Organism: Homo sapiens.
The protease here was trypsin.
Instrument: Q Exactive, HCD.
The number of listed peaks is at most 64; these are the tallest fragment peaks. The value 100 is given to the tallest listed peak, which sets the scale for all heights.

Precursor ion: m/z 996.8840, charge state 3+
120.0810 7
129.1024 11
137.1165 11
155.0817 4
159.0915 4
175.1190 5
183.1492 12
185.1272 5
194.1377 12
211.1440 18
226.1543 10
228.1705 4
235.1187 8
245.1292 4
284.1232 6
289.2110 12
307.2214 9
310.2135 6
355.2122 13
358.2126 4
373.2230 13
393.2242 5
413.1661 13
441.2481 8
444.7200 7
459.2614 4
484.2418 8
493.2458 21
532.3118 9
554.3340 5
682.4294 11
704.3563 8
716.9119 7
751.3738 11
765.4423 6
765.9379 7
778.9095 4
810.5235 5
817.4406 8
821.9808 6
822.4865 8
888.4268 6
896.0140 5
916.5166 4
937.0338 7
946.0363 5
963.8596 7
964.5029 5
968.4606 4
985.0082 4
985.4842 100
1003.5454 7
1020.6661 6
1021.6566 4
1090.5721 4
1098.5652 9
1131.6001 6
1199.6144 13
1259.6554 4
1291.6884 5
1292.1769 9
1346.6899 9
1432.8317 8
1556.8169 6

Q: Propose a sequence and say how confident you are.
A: KPFPLVKPLPGEEPLFTIPHTQEAFR
How sure: 0.99

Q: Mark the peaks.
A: [(120.0810, "imm F"), (155.0817, "int(PG)"), (175.1190, "y1"), (183.1492, "int(PL-28)"), (211.1440, "int(PL)"), (226.1543, "b2"), (228.1705, "int(VK)"), (235.1187, "int(PH)"), (245.1292, "int(PF)"), (284.1232, "int(PGE)"), (310.2135, "int(PLV)"), (355.2122, "b3-18"), (358.2126, "int(FPL)"), (373.2230, "b3"), (393.2242, "y3"), (413.1661, "int(PGEE)"), (444.7200, "y7(2+)"), (459.2614, "int(PLFT)"), (484.2418, "y8-18(2+)"), (493.2458, "y8(2+)"), (554.3340, "int(PFPLV)"), (682.4294, "b6"), (716.9119, "b13(2+)"), (751.3738, "y6"), (765.4423, "b14(2+)"), (765.9379, "b14(2+) M+1"), (778.9095, "y13(2+)"), (810.5235, "b7"), (821.9808, "b15(2+)"), (822.4865, "b15(2+) M+1"), (888.4268, "y7"), (937.0338, "b17-18(2+)"), (946.0363, "b17(2+)"), (968.4606, "y8-17"), (985.4842, "y8"), (1020.6661, "b9"), (1098.5652, "y9"), (1199.6144, "y10"), (1346.6899, "y11"), (1432.8317, "b13"), (1556.8169, "y13")]